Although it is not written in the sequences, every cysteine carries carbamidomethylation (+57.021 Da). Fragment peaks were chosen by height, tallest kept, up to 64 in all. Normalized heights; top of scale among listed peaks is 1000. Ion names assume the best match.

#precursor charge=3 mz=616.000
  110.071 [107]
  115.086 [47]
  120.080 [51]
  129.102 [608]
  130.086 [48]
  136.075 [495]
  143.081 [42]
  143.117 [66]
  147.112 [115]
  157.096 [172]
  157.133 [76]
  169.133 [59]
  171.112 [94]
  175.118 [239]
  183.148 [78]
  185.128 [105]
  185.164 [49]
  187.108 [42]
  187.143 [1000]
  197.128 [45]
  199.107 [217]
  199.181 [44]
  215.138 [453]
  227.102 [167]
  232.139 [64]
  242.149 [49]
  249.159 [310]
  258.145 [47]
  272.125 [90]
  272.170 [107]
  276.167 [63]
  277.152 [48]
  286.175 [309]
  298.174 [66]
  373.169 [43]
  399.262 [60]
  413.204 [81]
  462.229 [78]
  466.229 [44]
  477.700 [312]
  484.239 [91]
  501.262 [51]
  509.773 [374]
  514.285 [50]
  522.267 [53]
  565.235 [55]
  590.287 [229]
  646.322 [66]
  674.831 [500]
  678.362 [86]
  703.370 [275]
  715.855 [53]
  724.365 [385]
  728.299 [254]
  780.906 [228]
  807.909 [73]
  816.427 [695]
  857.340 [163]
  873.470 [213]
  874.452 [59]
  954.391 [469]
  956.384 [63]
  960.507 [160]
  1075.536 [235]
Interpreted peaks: 175.118 = y1, 522.267 = y4, 678.362 = y5, 509.773 = y8 2+, 646.322 = y11 2+, 674.831 = y12 2+, 724.365 = y13 2+, 780.906 = y14 2+, 816.427 = y15 2+, 215.138 = b2, 286.175 = b3, 399.262 = b4, 501.262 = y8-NH3 2+, 715.855 = y13-NH3 2+, 807.909 = y15-NH3 2+, 197.128 = b2-H2O, 187.143 = a2, 129.102 = internal VG-CO, 157.096 = internal VG, 157.133 = internal IA-CO, 185.128 = internal IA, 136.075 = immonium Y
Best hit: TIALVGASDKPDRPSYR
How sure: 0.99
Molecular formula: C80H132N24O26
Theoretical neutral mass: 1844.9745 Da
Backbone bonds with an ion: 9 of 16
Neutral mass: 1844.978 Da
Stretches of unproven order: T1-I2, A7-D9, K10-D12, P14-Y16
Looks chimeric with: YLPEYCETR (2+), giving 276.167 = y2, 277.152 = b2, 565.235 = y4, 728.299 = y5, 857.340 = y6, 954.391 = y7

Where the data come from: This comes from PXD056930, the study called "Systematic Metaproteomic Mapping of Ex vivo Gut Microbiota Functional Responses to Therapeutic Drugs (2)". Sample conditions: organism: human gut metagenome; material: feces (ex vivo cultured gut microbiota). The digesting enzyme was trypsin. Tandem mass spectra were obtained on Orbitrap Exploris 480 by means of HCD fragmentation.